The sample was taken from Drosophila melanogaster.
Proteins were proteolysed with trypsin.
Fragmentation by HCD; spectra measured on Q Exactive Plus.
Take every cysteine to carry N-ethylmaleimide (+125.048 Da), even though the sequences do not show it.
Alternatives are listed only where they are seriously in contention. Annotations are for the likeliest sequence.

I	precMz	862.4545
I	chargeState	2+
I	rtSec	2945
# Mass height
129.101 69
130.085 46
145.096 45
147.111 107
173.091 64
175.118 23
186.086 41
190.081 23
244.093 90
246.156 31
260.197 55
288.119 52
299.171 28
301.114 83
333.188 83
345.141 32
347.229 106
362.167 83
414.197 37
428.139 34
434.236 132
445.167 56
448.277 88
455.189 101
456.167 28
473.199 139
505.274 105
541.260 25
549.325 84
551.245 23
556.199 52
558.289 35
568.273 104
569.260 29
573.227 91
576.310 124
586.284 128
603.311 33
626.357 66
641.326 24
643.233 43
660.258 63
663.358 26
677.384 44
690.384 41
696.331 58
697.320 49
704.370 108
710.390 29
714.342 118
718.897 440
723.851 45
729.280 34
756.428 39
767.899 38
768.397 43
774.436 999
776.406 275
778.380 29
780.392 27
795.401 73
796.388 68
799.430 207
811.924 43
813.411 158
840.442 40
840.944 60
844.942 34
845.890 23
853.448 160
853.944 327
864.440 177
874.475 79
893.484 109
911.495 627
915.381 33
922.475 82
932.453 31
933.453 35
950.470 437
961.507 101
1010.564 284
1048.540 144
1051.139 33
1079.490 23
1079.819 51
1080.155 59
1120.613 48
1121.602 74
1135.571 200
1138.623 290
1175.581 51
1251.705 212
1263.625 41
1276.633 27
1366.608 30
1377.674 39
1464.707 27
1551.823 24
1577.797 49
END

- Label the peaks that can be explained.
  y1 = 147.11 | y2 = 260.20 | y3 = 347.23 | y4 = 448.28 | y5 = 549.33 | y6 = 677.38 | y7 = 774.44 | y8 = 911.50 | y9 = 1010.56 | y10 = 1138.62 | y11 = 1251.71 | y11++ = 626.36 | y12++ = 690.38 | y13++ = 718.90 | y14 = 1551.82 | y14++ = 776.41 | y15++ = 811.92 | b2 = 173.09 | b3 = 288.12 | b4 = 345.14 | b5 = 473.20 | b6 = 586.28 | b7 = 714.34 | b8 = 813.41 | b9 = 950.47 | b11 = 1175.58 | b12 = 1276.63 | b13 = 1377.67 | b14 = 1464.71 | b15 = 1577.80 | y1-H2O = 129.10 | y1-NH3 = 130.09 | y7-H2O = 756.43 | y8-H2O = 893.48 | y10-H2O = 1120.61 | y10-NH3 = 1121.60 | y13-NH3++ = 710.39 | y14-NH3++ = 767.90 | b5-H2O = 455.19 | b6-H2O = 568.27 | b6-NH3 = 569.26 | b7-H2O = 696.33 | b7-NH3 = 697.32 | b8-H2O = 795.40 | b8-NH3 = 796.39 | b9-H2O = 932.45 | b14-H2O++ = 723.85 | b15-H2O++ = 780.39 | a2 = 145.10 | a6 = 558.29 | a9 = 922.48 | precursor-H2O++ = 853.45 | precursor-NH3++ = 853.94 | int(GQ) = 186.09 | int(ADG) = 244.09 | int(GQL) = 299.17 | int(DGQ) = 301.11 | int(DGQL) = 414.20 | y14-NH3++ isotope = 768.40 | b9-H2O isotope = 933.45

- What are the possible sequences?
  TADGQLQVHPQTTSLK
Confidence: 99%
Other candidates: none

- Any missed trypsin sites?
  No site was missed.